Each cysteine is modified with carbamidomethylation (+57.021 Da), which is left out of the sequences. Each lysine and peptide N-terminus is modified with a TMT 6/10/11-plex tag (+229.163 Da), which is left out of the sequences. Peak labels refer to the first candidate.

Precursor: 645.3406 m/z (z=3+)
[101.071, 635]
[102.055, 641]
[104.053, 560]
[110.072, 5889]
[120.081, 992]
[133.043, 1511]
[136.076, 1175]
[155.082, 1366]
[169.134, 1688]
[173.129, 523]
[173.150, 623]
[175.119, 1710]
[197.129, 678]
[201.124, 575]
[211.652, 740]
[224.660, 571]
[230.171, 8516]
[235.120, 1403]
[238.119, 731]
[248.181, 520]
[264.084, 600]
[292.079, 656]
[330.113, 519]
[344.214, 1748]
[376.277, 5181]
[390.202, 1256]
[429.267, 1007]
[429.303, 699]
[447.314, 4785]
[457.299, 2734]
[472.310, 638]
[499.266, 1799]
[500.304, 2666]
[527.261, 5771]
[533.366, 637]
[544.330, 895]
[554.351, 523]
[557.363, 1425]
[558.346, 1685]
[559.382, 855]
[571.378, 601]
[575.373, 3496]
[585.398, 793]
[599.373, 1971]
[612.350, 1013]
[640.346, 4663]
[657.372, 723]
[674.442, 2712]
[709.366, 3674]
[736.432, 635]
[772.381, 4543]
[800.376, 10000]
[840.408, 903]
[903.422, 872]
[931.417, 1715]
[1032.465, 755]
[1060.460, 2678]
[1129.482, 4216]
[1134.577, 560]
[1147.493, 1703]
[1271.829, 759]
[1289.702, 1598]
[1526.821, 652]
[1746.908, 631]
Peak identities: 376.277 y1, 447.314 y2, 575.373 y3, 674.442 y4, 390.202 b1, 527.261 b2, 640.346 b3, 800.376 b4, 931.417 b5, 1060.460 b6, 1147.493 b7, 429.303 y2-H2O, 557.363 y3-H2O, 558.346 y3-NH3, 429.267 y6-NH3^2, 1129.482 b7-H2O, 499.266 a2, 612.350 a3, 772.381 a4, 903.422 a5, 1032.465 a6, 173.129 internal SI-CO, 201.124 internal SI, 264.084 internal CM-CO, 292.079 internal CM, 101.071 imm. Q, 102.055 imm. E, 104.053 imm. M, 110.072 imm. H, 133.043 imm. C(cam), 230.171 tag ion
Sequences that fit:
- CHLCMESIVQAK [very high, 99%]
Modified residues: only the fixed ones
Chemical formula: C76[13C]8H142N20[15N]2O23S3
Monoisotopic mass: 1932.9989 Da
Precursor mass error: +0.5 ppm
Backbone bonds with an ion: 11 of 11
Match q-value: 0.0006
Source protein: Ankyrin repeat domain-containing protein 17 (ANKRD17, O75179)

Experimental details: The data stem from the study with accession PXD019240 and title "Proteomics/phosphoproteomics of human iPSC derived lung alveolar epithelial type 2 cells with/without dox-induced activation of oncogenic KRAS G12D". The biological source of the sample is Homo sapiens. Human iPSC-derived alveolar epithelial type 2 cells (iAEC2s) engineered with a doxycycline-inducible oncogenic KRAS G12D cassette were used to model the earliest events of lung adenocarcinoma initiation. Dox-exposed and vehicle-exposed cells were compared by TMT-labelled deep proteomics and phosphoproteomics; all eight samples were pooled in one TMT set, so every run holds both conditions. Recorded for this sample: strain: iPSC line with NKX2-1 GFP and SFTPC tdTomato reporters; material: iPSC-derived alveolar epithelial type 2 cells; genotype: doxycycline-inducible KRAS G12D in AAVS1; extract: whole proteome; tmt mix: doxycycline vs vehicle. Proteolysis: trypsin. Spectrometer: Q Exactive HF-X. The peak lists were processed by MaxQuant, which moves fragments of known charge to their 1+ m/z.